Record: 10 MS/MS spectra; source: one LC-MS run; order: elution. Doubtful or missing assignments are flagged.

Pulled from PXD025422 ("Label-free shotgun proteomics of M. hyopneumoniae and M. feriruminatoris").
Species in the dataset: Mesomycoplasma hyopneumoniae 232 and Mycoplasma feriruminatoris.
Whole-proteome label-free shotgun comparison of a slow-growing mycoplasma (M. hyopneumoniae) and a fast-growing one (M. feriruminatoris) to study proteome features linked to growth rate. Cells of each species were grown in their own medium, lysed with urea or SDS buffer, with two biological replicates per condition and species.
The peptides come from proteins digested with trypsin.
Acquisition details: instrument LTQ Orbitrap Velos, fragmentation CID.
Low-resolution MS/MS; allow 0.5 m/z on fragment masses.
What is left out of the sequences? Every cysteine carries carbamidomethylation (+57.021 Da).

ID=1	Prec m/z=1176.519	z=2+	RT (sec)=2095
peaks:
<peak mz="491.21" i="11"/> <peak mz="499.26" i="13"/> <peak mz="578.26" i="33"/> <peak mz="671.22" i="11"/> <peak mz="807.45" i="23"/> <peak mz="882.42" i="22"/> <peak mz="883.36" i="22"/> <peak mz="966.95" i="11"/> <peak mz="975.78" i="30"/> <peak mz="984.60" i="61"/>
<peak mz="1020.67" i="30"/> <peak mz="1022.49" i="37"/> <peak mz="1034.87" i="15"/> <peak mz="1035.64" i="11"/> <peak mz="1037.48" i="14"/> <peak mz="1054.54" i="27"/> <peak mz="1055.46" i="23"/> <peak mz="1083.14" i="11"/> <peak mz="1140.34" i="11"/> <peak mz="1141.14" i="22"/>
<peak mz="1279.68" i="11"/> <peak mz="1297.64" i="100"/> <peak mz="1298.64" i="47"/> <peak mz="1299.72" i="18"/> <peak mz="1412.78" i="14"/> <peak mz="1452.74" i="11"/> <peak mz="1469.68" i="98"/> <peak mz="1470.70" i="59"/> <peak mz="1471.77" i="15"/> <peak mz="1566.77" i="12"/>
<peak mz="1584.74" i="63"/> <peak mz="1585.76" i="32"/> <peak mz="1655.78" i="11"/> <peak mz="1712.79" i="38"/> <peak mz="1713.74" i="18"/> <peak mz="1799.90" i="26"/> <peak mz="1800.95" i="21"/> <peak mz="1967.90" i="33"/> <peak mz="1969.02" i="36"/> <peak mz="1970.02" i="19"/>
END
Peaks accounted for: 1297.64 [y13], 1469.68 [y15], 1584.74 [y16], 984.60 [y21 2+], 1470.70 [y15 M+1], 1298.64 [y13 M+1], 1712.79 [y18], 1022.49 [y10], 1969.02 [y21 M+1], 1967.90 [y21], 578.26 [y6], 1585.76 [y16 M+1], 1799.90 [y19], 1055.46 [b12], 807.45 [y8], 1141.14 [y24 2+], 1800.95 [y19 M+1], 1713.74 [y18 M+1], 1034.87 [y22 2+], 1037.48 [b12-H2O], 1412.78 [y14], 1566.77 [y16-H2O], 491.21 [y5], 1655.78 [y17], 1279.68 [y13-H2O], 1452.74 [y15-NH3]
Interpretation: APN(deam)TPASGAN(deam)GDGSMSQTQSGSTVK (85%); alternatively APNTPASGAN(deam)GDGSMSQTQSGSTVK via the M+1 peak (15%)

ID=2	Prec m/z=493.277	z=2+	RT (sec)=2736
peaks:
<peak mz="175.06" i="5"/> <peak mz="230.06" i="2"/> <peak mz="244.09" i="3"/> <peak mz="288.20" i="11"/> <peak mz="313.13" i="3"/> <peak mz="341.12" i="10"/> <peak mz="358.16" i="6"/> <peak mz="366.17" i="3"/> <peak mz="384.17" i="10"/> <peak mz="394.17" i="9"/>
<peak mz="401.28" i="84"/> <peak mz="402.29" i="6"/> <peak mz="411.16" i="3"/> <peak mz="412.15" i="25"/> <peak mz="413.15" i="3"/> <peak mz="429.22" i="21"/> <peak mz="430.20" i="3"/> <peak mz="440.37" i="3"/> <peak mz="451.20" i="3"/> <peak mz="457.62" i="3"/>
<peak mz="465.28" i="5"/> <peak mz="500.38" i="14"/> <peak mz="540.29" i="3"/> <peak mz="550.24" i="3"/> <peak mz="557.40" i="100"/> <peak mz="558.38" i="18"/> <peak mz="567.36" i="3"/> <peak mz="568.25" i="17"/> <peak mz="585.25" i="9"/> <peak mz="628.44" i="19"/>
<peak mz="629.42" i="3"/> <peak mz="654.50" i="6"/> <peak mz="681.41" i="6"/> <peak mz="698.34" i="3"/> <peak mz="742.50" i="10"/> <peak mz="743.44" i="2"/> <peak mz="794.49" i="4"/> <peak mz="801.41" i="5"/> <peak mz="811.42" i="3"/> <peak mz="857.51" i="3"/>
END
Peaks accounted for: 557.40 [y5], 401.28 [y3], 412.15 [b5-NH3], 429.22 [b5], 628.44 [y6], 558.38 [y5 M+1], 568.25 [b7-NH3], 500.38 [y4], 288.20 [y2], 742.50 [y7], 341.12 [b4-NH3], 585.25 [b7], 681.41 [b8-NH3], 402.29 [y3 M+1], 358.16 [b4], 175.06 [y1], 794.49 [b9-NH3], 857.51 [y8], 629.42 [y6 M+1], 411.16 [b5-H2O], 413.15 [b5-NH3 M+1], 430.20 [b5 M+1], 567.36 [b7-H2O], 811.42 [b9], 244.09 [b3], 698.34 [b8], 540.29 [y5-NH3], 743.44 [y7 M+1]
Interpretation: AGDNAGVLLR (99%)

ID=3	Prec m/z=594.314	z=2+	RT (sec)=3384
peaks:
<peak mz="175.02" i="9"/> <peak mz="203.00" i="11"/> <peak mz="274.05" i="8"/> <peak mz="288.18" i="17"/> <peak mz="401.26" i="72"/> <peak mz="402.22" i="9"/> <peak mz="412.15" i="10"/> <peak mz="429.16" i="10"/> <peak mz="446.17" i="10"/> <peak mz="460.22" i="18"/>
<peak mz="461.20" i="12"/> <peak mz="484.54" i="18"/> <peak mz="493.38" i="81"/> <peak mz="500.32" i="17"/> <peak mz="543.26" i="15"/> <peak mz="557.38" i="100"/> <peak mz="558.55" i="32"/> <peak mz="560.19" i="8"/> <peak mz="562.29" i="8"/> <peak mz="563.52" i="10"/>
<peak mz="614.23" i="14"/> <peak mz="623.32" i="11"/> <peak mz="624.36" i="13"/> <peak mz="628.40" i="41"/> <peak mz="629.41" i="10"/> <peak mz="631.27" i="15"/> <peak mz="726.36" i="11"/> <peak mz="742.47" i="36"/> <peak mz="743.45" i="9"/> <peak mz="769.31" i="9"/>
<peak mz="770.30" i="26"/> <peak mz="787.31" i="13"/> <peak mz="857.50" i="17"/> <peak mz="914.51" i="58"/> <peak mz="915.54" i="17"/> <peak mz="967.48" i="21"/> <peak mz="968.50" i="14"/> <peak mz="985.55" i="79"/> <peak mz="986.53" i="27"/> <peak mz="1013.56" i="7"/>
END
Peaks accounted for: 557.38 [y5], 493.38 [y10 2+], 985.55 [y10], 401.26 [y3], 914.51 [y9], 628.40 [y6], 742.47 [y7], 558.55 [y5 M+1], 986.53 [y10 M+1], 770.30 [b9-NH3], 857.50 [y8], 915.54 [y9 M+1], 288.18 [y2], 500.32 [y4], 631.27 [b7], 543.26 [b6-NH3], 614.23 [b7-NH3], 787.31 [b9], 203.00 [b2], 429.16 [y8 2+ or b5-NH3], 629.41 [y6 M+1], 446.17 [b5], 402.22 [y3 M+1], 769.31 [b9-H2O], 175.02 [y1 or a2], 743.45 [y7 M+1], 560.19 [b6], 274.05 [b3], 1013.56 [b11]
Interpretation: AMAGDNAGVLLR (99%)

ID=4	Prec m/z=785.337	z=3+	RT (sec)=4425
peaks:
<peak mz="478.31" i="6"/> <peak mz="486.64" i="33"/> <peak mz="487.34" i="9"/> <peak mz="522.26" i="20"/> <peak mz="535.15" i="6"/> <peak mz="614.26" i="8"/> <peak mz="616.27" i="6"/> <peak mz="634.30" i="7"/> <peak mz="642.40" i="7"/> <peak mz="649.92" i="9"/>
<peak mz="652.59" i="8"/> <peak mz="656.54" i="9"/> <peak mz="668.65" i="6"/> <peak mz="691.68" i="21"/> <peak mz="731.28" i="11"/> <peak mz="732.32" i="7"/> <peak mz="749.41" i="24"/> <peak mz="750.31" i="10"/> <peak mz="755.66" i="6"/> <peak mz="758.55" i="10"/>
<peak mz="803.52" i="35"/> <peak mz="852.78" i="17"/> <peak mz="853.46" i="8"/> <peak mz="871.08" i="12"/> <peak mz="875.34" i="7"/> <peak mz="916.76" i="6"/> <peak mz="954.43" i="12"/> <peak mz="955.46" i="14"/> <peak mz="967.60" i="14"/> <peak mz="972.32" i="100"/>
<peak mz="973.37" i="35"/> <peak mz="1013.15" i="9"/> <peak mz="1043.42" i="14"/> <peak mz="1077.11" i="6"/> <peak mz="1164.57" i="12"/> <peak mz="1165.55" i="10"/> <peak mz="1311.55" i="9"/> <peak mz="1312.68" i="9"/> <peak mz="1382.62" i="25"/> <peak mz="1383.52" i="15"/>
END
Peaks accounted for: 972.32 [y8], 803.52 [y15 2+], 973.37 [y8 M+1], 486.64 [y8 2+], 1382.62 [b14], 749.41 [b7], 691.68 [b14 2+], 522.26 [b5], 852.78 [y16 2+], 1383.52 [b14 M+1], 955.46 [y8-NH3], 967.60 [y18 2+], 1043.42 [y9], 871.08 [b17 2+], 954.43 [y8-H2O], 1164.57 [b12], 731.28 [b7-H2O or b15-H2O 2+], 750.31 [b7 M+1], 1165.55 [b12 M+1], 656.54 [b13 2+], 1312.68 [b13 M+1], 1311.55 [b13], 614.26 [y5], 875.34 [y7], 916.76 [y17 2+]
Interpretation: SGFETQVGDEGGFAPNFNSHEQ (90%)

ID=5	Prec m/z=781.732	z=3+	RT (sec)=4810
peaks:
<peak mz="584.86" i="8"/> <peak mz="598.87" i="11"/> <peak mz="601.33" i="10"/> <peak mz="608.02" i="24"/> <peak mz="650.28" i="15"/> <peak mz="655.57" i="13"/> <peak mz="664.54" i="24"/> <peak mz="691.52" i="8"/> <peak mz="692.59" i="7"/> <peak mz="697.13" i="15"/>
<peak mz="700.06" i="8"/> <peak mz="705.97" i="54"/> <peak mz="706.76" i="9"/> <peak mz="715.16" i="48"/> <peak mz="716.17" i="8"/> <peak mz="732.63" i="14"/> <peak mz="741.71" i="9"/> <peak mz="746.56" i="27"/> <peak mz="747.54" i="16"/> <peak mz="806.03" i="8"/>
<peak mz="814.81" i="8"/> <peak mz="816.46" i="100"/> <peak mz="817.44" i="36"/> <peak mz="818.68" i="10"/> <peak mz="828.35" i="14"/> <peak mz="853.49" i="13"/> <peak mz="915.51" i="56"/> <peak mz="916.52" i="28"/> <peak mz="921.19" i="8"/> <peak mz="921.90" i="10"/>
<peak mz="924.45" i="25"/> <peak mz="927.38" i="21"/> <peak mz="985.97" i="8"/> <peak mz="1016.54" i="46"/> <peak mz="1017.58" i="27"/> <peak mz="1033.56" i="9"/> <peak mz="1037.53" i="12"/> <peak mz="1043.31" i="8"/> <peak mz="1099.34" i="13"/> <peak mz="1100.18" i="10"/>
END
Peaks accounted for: 816.46 [y7], 915.51 [y8], 705.97 [b13-H2O 2+], 715.16 [b6 or b13 2+], 1016.54 [y9], 817.44 [y7 M+1], 916.52 [y8 M+1], 1017.58 [y9 M+1], 664.54 [b12 2+], 608.02 [b11 2+], 927.38 [b8], 828.35 [b7], 1099.34 [b10 or b20 2+], 598.87 [b11-H2O 2+], 601.33 [y5], 921.90 [b17 2+], 1033.56 [b19-H2O 2+], 985.97 [b18 2+], 814.81 [b15 2+ or y15 2+]
Interpretation: YGN(deam)NHQIVGDDLTVTNVEILK (40%); alternatively YGNN(deam)HQIVGDDLTVTNVEILK (40%); alternatively YGNNHQ(deam)IVGDDLTVTNVEILK (15%)

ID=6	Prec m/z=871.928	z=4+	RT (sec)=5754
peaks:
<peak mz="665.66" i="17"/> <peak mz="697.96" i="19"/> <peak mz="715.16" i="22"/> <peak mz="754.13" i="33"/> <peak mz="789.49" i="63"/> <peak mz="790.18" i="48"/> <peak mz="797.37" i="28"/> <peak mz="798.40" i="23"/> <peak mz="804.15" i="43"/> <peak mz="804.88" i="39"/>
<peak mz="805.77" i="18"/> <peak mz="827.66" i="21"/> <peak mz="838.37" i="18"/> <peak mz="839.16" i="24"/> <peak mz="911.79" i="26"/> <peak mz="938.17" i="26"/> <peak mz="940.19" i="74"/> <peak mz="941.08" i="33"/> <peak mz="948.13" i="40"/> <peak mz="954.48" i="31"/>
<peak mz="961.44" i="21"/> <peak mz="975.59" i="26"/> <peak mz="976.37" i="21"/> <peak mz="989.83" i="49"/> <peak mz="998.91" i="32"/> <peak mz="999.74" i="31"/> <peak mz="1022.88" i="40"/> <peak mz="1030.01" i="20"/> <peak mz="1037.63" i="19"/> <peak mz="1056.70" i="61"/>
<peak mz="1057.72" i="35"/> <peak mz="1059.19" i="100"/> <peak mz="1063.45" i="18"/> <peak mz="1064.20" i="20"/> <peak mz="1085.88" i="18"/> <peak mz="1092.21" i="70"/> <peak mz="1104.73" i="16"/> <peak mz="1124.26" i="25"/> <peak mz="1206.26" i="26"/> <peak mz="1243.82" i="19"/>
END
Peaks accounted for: 1059.19 [y28 3+], 940.19 [y17 2+], 1092.21 [y29 3+], 789.49 [y14 2+], 1056.70 [y9], 989.83 [y18 2+], 1022.88 [b28 3+], 1057.72 [y9 M+1], 754.13 [b13 2+], 998.91 [b27 3+], 938.17 [y25 3+], 975.59 [y26 3+], 911.79 [y16 2+], 1124.26 [y30 3+], 961.44 [b26 3+], 1030.01 [y27 3+], 1063.45 [y19 2+]
Interpretation: LPVSYIFSHDSLM(ox)VGEDGPTHEPVEQLAMLR via the M+1 peak (70%); alternatively LPVSYIFSHDSLM(ox)VGEDGPTHEPVEQ(deam)LAMLR (15%); alternatively LP(ox)VSYIFSHDSLMVGEDGPTHEPVEQLAMLR via the M+1 peak (10%)

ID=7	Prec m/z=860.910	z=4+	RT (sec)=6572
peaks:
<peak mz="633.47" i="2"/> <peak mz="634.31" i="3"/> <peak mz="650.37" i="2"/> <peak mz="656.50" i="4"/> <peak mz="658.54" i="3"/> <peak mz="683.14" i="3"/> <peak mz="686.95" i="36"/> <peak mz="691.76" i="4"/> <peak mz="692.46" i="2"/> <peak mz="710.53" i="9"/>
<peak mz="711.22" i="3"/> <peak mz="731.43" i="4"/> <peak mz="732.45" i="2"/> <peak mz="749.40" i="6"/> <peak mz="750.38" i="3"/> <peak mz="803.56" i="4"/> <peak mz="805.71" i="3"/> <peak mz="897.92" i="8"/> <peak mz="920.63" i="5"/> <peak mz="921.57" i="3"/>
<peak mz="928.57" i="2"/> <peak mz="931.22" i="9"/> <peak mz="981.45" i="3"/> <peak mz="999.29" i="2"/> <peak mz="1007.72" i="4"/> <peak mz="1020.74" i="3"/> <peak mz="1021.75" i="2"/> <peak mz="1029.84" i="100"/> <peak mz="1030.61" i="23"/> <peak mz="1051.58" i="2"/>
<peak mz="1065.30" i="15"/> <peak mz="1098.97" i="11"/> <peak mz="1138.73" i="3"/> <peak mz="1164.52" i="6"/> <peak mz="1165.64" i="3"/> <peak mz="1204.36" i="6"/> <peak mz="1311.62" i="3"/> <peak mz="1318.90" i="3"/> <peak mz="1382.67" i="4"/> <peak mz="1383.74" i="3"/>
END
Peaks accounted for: 1029.84 [y18 2+], 686.95 [y18 3+], 1065.30 [y19 2+], 710.53 [y19 3+], 931.22 [y26 3+], 1164.52 [b12], 749.40 [b7], 920.63 [y8], 1382.67 [b14], 731.43 [b7-H2O], 1165.64 [b12 M+1], 1138.73 [y20 2+], 658.54 [y6], 1311.62 [b13], 1383.74 [b14 M+1], 750.38 [b7 M+1], 650.37 [b6]
Interpretation: SGFETQVGDEGGFAPNFNSHEQALDFLVDAIK via the M+1 peak (50%); alternatively SGFETQVGDEGGFAPN(deam)FNSHEQALDFLVDAIK (15%); alternatively SGFETQVGDEGGFAPNFN(deam)SHEQALDFLVDAIK (15%); alternatively SGFETQVGDEGGFAPNFNSHEQ(deam)ALDFLVDAIK (5%)

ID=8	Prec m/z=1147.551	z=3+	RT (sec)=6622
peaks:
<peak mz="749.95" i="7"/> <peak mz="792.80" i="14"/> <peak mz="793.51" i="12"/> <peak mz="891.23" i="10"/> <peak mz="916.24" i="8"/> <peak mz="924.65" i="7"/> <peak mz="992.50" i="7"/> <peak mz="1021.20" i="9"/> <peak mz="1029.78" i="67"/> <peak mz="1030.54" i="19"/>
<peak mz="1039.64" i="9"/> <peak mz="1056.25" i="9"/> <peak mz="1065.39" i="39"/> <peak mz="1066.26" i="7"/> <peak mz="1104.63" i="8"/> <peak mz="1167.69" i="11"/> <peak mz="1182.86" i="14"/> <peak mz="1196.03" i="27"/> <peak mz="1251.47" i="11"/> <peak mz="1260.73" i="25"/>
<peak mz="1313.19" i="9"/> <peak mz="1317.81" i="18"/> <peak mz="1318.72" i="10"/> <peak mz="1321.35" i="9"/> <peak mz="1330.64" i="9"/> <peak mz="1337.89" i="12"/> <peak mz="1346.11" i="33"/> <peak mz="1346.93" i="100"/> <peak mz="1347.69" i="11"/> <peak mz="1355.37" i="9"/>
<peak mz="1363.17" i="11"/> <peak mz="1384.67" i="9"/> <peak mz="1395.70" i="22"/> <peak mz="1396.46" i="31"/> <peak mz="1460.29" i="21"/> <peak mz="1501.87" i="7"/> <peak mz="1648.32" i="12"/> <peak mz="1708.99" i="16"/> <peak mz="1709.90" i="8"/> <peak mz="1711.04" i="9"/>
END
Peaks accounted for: 1346.93 [y25 2+], 1029.78 [y18 2+], 1065.39 [y19 2+], 1396.46 [y26 2+], 1260.73 [y23 2+], 1460.29 [y27 2+], 793.51 [y14 2+], 1167.69 [y21 2+], 1021.20 [y18-H2O 2+], 1104.63 [y10], 1501.87 [y28-H2O 2+], 749.95 [y13 2+], 924.65 [y16 2+]
Interpretation: SGFETQVGDEGGFAPNFN(deam)SHEQALDFLVDAIK (45%); alternatively SGFETQVGDEGGFAPNFNSHEQALDFLVDAIK via the M+1 peak (25%); alternatively SGFETQVGDEGGFAPN(deam)FNSHEQALDFLVDAIK (15%)

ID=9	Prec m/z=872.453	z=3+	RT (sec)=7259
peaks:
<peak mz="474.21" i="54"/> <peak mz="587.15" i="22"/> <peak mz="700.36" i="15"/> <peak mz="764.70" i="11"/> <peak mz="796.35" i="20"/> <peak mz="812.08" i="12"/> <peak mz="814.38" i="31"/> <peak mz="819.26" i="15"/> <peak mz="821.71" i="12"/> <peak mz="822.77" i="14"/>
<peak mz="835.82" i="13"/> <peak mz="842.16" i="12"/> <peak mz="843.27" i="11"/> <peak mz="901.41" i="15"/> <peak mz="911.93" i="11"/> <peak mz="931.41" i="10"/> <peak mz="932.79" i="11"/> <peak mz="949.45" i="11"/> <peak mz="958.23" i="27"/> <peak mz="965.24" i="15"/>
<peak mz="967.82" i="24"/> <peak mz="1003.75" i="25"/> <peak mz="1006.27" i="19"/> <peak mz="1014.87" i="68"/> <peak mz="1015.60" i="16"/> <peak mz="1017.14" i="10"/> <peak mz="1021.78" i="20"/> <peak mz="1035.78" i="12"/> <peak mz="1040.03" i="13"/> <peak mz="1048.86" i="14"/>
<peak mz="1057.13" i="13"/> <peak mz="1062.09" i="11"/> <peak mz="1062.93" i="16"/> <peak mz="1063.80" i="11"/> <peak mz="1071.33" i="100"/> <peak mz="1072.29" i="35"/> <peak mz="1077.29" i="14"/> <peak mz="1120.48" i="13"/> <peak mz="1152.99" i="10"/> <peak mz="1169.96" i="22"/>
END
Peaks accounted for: 1071.33 [b18 2+], 1014.87 [b17 2+], 474.21 [y4], 814.38 [y7], 1003.75 [y17 2+], 587.15 [y5], 1169.96 [y20 2+], 796.35 [y7-H2O], 901.41 [b15 2+], 700.36 [y6], 1077.29 [y18 2+], 1120.48 [y19 2+ or b19 2+], 949.45 [b16-H2O 2+]
Interpretation: FEVSFAPN(deam)KPFFEFINLIPDDK (85%)

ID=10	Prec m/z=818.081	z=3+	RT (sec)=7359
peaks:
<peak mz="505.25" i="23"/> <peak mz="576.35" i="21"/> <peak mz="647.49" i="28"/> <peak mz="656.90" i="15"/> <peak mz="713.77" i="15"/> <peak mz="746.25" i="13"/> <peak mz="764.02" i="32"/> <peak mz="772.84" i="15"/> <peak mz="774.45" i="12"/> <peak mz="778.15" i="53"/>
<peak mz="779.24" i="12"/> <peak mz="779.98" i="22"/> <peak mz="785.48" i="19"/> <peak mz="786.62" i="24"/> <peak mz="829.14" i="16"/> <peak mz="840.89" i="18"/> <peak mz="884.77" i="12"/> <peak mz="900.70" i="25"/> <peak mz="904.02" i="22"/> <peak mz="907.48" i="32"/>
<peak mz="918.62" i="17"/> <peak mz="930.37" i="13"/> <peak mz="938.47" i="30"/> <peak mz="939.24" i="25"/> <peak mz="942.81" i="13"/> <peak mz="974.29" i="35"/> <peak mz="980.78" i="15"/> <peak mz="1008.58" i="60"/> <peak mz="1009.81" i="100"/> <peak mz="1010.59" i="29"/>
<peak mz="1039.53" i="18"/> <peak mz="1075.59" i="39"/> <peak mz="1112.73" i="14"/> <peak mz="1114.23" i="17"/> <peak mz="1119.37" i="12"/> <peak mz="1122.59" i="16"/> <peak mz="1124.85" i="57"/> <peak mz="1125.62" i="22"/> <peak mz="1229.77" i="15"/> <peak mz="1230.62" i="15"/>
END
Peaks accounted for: 1009.81 [b19 2+], 1008.58 [y10], 1124.85 [b21 2+], 778.15 [y8], 974.29 [b18 2+], 764.02 [b14-H2O 2+], 907.48 [y9], 938.47 [b17 2+], 647.49 [y7], 505.25 [y5], 576.35 [y6], 772.84 [b14 2+], 656.90 [b12-H2O 2+], 1229.77 [b11], 779.24 [y8 M+1], 774.45 [b7]
Interpretation: VVANFENLENVTITEMAAAMVGK via the M+1 peak (80%); alternatively VVANFENLEN(deam)VTITEMAAAMVGK (10%)